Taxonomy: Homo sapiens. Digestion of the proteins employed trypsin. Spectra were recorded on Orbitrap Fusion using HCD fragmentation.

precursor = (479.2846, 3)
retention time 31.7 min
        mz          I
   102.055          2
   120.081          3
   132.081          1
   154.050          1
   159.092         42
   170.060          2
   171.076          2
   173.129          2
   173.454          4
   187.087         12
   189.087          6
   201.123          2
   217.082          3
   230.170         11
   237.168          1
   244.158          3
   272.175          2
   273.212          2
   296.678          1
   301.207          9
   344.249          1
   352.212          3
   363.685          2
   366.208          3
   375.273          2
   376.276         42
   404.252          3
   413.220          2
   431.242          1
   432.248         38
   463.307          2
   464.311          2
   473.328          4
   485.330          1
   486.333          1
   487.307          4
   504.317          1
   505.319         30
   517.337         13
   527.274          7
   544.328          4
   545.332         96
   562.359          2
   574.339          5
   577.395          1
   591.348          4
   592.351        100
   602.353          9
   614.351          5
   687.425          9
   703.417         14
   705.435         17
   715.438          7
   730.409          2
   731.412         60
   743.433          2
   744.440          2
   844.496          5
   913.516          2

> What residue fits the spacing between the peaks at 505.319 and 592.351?
The residue matching the gap of 87.032 is serine (S), residue mass 87.032.

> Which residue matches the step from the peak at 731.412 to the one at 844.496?
The spacing of 113.084 matches leucine or isoleucine (L/I), whose residue mass is 113.084.

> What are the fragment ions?
102.055 [E immonium], 159.092 [W immonium], 173.129 [int LS-CO], 189.087 [int SE-CO], 201.123 [int LS], 217.082 [int SE], 230.170 [intact tag], 244.158 [y2-H2O^2], 273.212 [a1], 296.678 [y3^2], 301.207 [b1], 376.276 [y1], 404.252 [a2], 432.248 [b2], 487.307 [y2-H2O], 505.319 [y2], 517.337 [a3], 545.332 [b3], 574.339 [y3-H2O], 592.351 [y3], 687.425 [y4-H2O], 703.417 [a4], 705.435 [y4], 731.412 [b4], 844.496 [b5], 913.516 [b6-H2O]

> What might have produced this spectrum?
(+229.16)-AMLWLSEK(+229.16)
Est. probability: 0.99

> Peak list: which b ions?
b1, b2, b3, b4 and b5.

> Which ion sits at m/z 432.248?
What appears at m/z 432.248 is b2, namely the first 2 residues (AM), charge 1+.